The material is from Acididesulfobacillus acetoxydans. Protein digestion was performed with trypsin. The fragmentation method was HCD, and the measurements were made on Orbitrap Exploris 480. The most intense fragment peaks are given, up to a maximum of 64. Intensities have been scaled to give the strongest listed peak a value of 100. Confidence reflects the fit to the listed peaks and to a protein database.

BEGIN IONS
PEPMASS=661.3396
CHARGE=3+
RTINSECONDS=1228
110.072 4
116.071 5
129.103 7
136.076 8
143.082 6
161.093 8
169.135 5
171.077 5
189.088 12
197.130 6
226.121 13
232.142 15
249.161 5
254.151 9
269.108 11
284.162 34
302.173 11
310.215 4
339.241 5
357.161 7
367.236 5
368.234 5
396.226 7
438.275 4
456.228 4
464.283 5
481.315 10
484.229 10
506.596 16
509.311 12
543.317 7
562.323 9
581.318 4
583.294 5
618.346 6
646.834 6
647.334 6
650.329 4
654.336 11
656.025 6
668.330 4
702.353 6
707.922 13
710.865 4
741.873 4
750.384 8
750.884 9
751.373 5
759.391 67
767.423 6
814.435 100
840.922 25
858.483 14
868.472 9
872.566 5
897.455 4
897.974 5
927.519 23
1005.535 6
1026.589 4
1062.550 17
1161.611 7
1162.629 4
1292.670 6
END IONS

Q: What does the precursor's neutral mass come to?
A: Result 1980.997 Da; calc: (m/z − 1.00728) × 3.

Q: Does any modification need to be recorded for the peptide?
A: Negative.

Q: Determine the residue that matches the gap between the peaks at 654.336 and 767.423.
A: Delta = 113.087; match: leucine or isoleucine (L/I) (residue mass 113.084).

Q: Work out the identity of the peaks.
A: y2 +GR = 232.142; y4 +HD = 484.229; y5 +V = 583.294; y6 +A = 654.336; y7 +I = 767.423; y8 +T = 868.472; y9 +H = 1005.535; y10 +G = 1062.550; y11 +V = 1161.611; y11++ = 581.318; y12 +M = 1292.670; y12++ = 646.834; y13++ +Q = 710.865; y14++ +P = 759.391; y15++ +Y = 840.922; y16++ +I = 897.455; b2 +ST = 189.088; b3 +I = 302.173; y13-NH3++ = 702.353; y14-NH3++ = 750.884; b2-H2O = 171.077; b3-H2O = 284.162; a2 = 161.093; int. PQ = 226.121; int. PQM = 357.161; int. PQMV = 456.228; H immonium = 110.072; Y immonium = 136.076; y12++ 13C = 647.334

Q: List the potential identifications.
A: STIYPQMVGHTIAVHDGR, probability 0.99
Probable second peptide in the scan: AAGPVLPSSPALDK, 2+, precursor 661.87. Ions: b2 = 143.082; b5 = 396.226; b6 = 509.311; y5 = 543.317; y8 = 814.435; y9 = 927.519; y10 = 1026.589